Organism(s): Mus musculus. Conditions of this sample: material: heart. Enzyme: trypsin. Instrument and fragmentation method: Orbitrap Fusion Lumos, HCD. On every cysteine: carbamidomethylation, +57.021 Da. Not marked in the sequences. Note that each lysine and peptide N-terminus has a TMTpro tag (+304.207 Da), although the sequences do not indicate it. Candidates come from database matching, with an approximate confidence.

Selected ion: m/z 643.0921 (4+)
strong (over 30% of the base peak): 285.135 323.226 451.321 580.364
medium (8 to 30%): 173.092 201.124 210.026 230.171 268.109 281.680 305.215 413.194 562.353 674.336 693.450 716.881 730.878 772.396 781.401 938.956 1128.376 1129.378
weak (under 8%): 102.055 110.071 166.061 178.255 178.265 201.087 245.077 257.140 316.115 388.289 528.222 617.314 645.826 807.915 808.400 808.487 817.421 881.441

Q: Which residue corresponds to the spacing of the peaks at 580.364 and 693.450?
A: Between the peaks lies a gap of 113.086, matching leucine or isoleucine (L/I), for which the residue mass is 113.084.

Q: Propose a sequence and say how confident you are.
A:
- FHQDQSSVGGLTAEDIEK, probability 0.99

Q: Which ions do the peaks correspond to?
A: 580.36 y2, 451.32 y1, 938.96 b15^2+, 730.88 b11^2+, 674.34 b10^2+, 562.35 y2-18, 772.40 b12-18^2+, 281.68 y2-18^2+, 781.40 b12^2+, 305.22 whole tag, 693.45 y3, 173.09 int. TA, 110.07 Imm-H, 102.06 Imm-E, 645.83 b9^2+, 881.44 b14^2+, 201.09 int. AE, 807.92 b13-18^2+, 617.31 b8^2+, 316.12 int. AED, 245.08 int. ED, 808.40 b13-17^2+

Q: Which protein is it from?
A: Atypical kinase COQ8A, mitochondrial (Coq8a, Q60936), residues 160 to 177.

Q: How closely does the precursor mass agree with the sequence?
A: Error in ppm: +3.0 (calculated m/z 643.0902).